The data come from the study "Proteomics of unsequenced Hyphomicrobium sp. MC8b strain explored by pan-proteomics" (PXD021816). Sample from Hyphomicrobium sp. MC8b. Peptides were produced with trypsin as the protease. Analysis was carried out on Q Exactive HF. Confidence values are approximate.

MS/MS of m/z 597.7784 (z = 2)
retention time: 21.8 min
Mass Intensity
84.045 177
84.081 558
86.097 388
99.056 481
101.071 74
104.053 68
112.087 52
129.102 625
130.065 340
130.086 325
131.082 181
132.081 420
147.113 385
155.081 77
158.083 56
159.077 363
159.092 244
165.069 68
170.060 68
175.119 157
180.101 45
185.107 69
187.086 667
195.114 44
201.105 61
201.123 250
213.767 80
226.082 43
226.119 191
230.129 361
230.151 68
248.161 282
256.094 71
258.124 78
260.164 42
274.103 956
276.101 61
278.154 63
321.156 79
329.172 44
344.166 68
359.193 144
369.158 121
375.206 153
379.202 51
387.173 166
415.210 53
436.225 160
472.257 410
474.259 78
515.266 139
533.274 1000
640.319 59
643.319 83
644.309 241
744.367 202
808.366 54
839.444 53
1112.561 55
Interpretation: TGDIM(+15.99)QPGMTK - 0.99
Chemical formula: C48H83N13O18S2
Calculated mass: 1193.5420 Da
Precursor mass error: +0.2 ppm
Intensity explained: 57%
Bonds covered: 8 of 10
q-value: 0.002
Neutral mass: 1193.542 Da
Residues the ladder does not order: T1-G2, M5-Q6
What each peak is: {"immonium Q-NH3": 84.045, "immonium K-NH3": 84.081, "immonium L/I": 86.097, "immonium Q": 101.071, "immonium M": 104.053, "y_1-H2O": 129.102, "y_1-NH3": 130.086, "a_2": 131.082, "y_1": 147.113, "int(PG)": 155.081, "b_2": 159.077, "int(QP)": 226.119, "y_2-H2O": 230.151, "y_2": 248.161, "b_3-H2O": 256.094, "b_3": 274.103, "int(M(+15.99)Q)": 276.101, "y_3": 379.202, "y_4": 436.225, "y_5-H2O": 515.266, "y_5": 533.274, "y_6-H2O": 643.319, "y_6-NH3": 644.309, "y_7-CH4SO": 744.367, "y_7": 808.366}